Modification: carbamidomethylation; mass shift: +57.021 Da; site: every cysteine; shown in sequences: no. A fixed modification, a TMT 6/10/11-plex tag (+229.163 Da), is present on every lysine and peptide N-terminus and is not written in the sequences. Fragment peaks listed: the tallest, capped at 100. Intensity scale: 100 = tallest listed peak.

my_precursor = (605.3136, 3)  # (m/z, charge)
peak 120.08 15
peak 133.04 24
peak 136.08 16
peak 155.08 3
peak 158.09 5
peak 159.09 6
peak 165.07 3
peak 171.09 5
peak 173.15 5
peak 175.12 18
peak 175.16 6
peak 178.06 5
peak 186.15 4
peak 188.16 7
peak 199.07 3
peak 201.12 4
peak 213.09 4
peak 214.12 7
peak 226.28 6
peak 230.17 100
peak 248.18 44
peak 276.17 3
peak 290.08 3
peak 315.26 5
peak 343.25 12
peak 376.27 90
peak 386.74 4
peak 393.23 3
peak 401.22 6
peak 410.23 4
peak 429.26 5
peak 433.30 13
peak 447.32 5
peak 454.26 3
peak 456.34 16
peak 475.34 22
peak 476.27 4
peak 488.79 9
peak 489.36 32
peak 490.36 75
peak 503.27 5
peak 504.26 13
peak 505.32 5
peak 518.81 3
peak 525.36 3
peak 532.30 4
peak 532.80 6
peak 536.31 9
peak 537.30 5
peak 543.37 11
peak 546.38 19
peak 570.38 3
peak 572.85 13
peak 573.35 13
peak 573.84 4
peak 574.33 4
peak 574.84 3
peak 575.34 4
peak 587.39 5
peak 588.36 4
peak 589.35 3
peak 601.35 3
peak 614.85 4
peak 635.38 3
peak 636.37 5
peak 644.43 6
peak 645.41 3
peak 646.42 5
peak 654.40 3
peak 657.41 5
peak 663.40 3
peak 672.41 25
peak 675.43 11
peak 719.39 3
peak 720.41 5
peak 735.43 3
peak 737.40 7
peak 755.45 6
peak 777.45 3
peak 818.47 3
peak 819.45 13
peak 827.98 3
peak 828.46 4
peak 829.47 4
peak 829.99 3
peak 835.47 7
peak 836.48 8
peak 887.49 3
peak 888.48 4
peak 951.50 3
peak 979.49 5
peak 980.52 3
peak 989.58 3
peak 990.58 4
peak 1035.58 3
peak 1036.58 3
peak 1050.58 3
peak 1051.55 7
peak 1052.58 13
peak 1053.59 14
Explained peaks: 376.27 = y1 +K; 475.34 = y2 +V; 546.38 = y3 +A; 675.43 = y4 +E; 835.47 = y5 +C; 343.25 = b1 +L; 456.34 = b2 +I; 543.37 = b3 +S; 672.41 = b4 +E; 819.45 = b5 +M[Oxidation]; 979.49 = b6 +C; 657.41 = y4-H2O; 525.36 = b3-H2O; 654.40 = b4-H2O; 755.45 = b5-CH4SO; 315.26 = a1; 133.04 = imm C(cam); 230.17 = tag ion
Rank 1: LISEM[Oxidation]CCEAVK (confidence 99%)
Modified residues: oxidation on M5 | Chemical formula: C70[13C]8H134N16[15N]2O24S3 | Share of listed intensity explained: 39% | Bonds covered: 10 of 10 | Protein: Nucleolar complex protein 3 homolog (NOC3L, Q8WTT2) | Location: 376-386 | Observed mass: 1812.919 Da

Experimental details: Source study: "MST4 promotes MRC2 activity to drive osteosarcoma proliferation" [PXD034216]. Organism(s): Homo sapiens. Conditions of this sample: strain: SaOS-2; material: osteosarcoma cells; tmt mix: MST4 overexpression and empty vector control, three replicates each. Digestion: trypsin. Instrument: Orbitrap Fusion, HCD.